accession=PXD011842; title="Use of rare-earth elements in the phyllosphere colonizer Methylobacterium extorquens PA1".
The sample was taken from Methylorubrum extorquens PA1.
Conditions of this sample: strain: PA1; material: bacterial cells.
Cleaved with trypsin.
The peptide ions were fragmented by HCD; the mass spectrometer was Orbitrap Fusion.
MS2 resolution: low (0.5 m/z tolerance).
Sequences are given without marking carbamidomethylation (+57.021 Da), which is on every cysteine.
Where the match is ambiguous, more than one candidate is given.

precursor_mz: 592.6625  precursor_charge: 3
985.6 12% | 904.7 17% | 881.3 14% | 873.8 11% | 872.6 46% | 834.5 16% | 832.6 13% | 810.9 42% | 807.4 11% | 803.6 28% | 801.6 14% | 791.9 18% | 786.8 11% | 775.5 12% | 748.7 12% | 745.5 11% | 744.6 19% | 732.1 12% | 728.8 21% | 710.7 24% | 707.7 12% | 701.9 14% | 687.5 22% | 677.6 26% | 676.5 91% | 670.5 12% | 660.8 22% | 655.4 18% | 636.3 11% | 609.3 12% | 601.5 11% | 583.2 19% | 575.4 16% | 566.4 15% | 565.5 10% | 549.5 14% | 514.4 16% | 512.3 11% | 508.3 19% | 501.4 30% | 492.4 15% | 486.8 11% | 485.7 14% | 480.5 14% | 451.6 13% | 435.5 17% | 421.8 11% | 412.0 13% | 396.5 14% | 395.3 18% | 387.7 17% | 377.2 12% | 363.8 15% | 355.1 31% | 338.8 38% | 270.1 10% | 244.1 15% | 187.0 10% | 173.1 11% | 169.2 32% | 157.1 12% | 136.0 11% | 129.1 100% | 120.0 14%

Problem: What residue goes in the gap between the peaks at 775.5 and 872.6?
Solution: Between the peaks lies a gap of 97.1, matching proline (P), for which the residue mass is 97.1.

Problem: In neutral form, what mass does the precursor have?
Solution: With 1.00728 as the proton mass, (m/z − 1.00728) × 3 = 1774.966 Da.

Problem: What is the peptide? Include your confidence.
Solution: {"GVSLPHTVLPVPAMTEK": "99%"}

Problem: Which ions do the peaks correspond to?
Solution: a2 or y1-H2O at 129.1; b2 at 157.1; b3 at 244.1; y6 2+ at 338.8; y3 at 377.2; b10 2+ at 501.4; y4 at 508.3; y6 at 676.5; y6 M+1 at 677.6; y13 2+ at 710.7; y7 at 775.5; y15 2+ at 810.9; y8 at 872.6; b9 at 904.7; y9 at 985.6